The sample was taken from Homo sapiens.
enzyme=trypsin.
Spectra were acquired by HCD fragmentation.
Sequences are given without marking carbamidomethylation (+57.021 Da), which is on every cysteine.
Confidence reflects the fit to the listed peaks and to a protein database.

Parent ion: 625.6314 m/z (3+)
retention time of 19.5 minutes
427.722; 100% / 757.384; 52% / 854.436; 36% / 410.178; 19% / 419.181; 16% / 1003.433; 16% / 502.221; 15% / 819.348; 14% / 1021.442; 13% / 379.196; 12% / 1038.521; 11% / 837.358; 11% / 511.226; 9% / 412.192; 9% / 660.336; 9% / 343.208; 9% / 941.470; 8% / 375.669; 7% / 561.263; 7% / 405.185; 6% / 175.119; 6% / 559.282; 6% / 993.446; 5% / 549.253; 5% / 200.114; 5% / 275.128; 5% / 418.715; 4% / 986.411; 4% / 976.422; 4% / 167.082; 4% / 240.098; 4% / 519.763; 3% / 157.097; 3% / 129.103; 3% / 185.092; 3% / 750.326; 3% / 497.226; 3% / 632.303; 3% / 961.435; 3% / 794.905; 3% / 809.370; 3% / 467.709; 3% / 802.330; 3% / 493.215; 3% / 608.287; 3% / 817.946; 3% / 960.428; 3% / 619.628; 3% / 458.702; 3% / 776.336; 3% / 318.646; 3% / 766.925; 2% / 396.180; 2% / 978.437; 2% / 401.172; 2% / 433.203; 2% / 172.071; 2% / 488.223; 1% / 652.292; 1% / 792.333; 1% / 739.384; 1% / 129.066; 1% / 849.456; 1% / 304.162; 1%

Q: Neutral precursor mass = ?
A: The m/z less the proton mass (1.00728), all multiplied by 3, is 1873.872 Da.

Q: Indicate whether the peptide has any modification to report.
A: Yes, the peptide carries carbamylation on the N-terminus.

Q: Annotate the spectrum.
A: 157.097 internal SP-CO, 167.082 internal SP-H2O, 175.119 y1, 185.092 internal SP, 200.114 b1, 275.128 b4(2+), 318.646 b5(2+), 343.208 y3, 375.669 b7(2+), 379.196 y7(2+), 410.178 b8-H2O(2+), 412.192 b3, 418.715 y8-H2O(2+), 419.181 b8(2+), 427.722 y8(2+), 458.702 b9-H2O(2+), 467.709 b9(2+), 502.221 b10-H2O(2+), 511.226 b10(2+), 519.763 y10(2+), 549.253 b4, 559.282 y5, 619.628 parent-H2O(3+), 660.336 y6, 750.326 b7, 757.384 y7, 809.370 a8, 819.348 b8-H2O, 837.358 b8, 854.436 y8, 941.470 y9, 993.446 a10, 1003.433 b10-H2O, 1021.442 b10, 1038.521 y10

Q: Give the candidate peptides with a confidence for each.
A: {"[Carbamyl]-RPDHSGGSPSPPTSEPAR": "99%"}

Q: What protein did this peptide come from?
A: Smad nuclear-interacting protein 1 (SNIP1, Q8TAD8), residues 45 to 62.